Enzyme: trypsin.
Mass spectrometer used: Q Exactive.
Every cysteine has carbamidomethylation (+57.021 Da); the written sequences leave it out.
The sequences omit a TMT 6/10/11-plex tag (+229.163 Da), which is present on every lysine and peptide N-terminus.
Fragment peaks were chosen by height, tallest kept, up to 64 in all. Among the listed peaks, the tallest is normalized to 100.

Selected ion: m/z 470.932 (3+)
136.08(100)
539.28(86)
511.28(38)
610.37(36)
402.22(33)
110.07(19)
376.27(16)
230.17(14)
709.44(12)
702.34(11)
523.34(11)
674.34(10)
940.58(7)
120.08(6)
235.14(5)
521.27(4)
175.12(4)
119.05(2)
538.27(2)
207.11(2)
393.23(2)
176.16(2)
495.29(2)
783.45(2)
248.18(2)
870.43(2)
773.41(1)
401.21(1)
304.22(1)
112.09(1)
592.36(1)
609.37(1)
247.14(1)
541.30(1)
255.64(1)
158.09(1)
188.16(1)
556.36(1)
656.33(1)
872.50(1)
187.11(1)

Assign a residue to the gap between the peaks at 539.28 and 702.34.
The two peaks differ by 163.06; this matches tyrosine (Y), residue mass 163.06.

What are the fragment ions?
- y1 +K, 376.27
- y2 +F, 523.34
- y3 +S, 610.37
- y4 +V, 709.44
- y5 +Y, 872.50
- b2 +GD, 402.22
- b3 +H, 539.28
- b4 +Y, 702.34
- y3-H2O, 592.36
- b3-H2O, 521.27
- b6-H2O, 870.43
- a3, 511.28
- a4, 674.34
- internal VS, 187.11
- imm H, 110.07
- imm F, 120.08
- imm Y, 136.08
- whole tag, 230.17

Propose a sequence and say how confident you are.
{"GDHYVSFK": "99%"}

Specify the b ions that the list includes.
b2, b3 and b4.

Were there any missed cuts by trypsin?
No.